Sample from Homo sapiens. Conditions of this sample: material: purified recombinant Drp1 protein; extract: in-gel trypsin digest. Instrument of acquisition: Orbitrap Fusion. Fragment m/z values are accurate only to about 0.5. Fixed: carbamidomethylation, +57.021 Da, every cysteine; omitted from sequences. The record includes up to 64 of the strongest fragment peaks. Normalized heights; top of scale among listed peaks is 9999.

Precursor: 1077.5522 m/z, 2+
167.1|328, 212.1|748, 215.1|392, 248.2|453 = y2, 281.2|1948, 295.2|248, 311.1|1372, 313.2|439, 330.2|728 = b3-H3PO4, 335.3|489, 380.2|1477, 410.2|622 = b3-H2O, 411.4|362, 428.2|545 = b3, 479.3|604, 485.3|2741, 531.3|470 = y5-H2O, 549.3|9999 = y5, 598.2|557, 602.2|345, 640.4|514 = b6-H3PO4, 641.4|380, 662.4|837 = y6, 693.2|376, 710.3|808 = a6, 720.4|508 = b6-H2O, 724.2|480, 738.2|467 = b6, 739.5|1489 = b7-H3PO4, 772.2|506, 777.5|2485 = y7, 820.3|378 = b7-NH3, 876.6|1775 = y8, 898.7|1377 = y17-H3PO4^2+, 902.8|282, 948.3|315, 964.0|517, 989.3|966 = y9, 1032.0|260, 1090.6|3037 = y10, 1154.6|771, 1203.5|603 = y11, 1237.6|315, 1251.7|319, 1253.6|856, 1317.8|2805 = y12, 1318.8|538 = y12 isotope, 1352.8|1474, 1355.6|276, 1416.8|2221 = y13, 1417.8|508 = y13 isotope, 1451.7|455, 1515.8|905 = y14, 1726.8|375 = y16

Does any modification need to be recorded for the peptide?
Yes. Mods: phosphorylation on S3 and oxidation on M17.

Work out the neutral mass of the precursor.
M = (m/z − 1.00728) × 2 = 2153.090 Da.

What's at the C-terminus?
K, that is, lysine.

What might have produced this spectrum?
IFS[Phospho]PNVVNLTLVDLPGM[Oxidation]TK
ID confidence: confident, 98%
Lower-ranked matches: none

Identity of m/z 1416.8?
m/z 1416.8: y13, the last 13 residues (VNLTLVDLPGMTK), charge 1+.

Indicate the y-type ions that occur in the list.
y2, y5, y6, y7, y8, y9, y10, y11, y12, y13, y14 and y16.

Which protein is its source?
Dynamin-1-like protein (DNM1L, O00429), residues 134 to 152.